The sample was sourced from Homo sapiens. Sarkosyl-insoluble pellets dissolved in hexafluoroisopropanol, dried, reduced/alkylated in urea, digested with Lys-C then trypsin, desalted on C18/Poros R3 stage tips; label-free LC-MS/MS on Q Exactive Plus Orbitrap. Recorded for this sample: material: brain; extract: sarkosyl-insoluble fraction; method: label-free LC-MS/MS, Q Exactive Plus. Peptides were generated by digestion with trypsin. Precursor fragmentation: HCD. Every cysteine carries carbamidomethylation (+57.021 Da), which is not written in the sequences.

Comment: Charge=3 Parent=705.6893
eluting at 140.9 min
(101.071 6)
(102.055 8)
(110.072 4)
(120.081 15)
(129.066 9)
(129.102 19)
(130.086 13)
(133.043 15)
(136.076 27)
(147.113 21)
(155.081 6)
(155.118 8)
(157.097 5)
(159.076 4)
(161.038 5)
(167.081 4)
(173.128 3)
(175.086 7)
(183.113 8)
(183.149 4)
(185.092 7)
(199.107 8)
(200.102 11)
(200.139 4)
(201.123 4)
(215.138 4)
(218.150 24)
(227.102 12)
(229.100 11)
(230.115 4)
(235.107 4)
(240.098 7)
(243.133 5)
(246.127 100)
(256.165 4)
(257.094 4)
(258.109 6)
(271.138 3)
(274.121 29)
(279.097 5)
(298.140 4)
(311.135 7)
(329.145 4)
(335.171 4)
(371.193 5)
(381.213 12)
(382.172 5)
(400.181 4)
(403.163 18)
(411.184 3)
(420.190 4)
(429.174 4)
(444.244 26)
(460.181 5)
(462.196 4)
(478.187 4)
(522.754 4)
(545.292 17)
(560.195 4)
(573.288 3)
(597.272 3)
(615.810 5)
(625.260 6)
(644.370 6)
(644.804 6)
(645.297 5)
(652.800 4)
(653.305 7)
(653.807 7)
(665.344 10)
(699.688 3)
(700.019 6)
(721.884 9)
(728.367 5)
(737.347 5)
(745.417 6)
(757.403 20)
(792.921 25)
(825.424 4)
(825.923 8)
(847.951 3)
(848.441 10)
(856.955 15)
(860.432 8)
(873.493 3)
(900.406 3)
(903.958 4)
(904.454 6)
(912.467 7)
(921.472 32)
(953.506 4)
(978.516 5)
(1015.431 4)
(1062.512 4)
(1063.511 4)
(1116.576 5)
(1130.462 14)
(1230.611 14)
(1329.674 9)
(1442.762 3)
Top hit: CLEQAALVNYSRLSEYAK
Est. probability: 99%
PTMs: only the fixed ones | Molecular formula: C92H147N25O30S | Theoretical neutral mass: 2114.0466 Da | Matched intensity: 61% | Bond coverage: 12 of 17 | Taxon: Homo sapiens
Explained peaks:
- 246.127: a2
- 921.472: y16++
- 274.121: b2
- 136.076: imm(Y)
- 792.921: y14++
- 218.150: y2
- 147.113: y1
- 757.403: y13++
- 129.102: y1-H2O
- 403.163: b3
- 133.043: a1
- 856.955: y15++
- 1230.611: y10
- 130.086: y1-NH3
- 381.213: y3
- 200.102: int QA
- 848.441: y15-NH3++
- 665.344: y11++
- 721.884: y12++
- 1329.674: y11
- 102.055: imm(E)
- 311.135: int EQA-H2O
- 912.467: y16-H2O++
- 240.098: int EQ-H2O
- 700.019: parent-NH3+++
- 258.109: int EQ
- 101.071: imm(Q)
- 243.133: int LE
- 615.810: y10++
- 371.193: int LEQ
- 1116.576: y9
- 215.138: int LE-CO
- 230.115: int EQ-CO
- 256.165: int AAL
- 235.107: int YA
- 953.506: y8
- 201.123: y2-NH3
- 329.145: int EQA
- 200.139: y2-H2O
- 400.181: int EQAA
- 1442.762: y12
- 847.951: y15-H2O++
- 699.688: parent-H2O+++
- 271.138: int QAA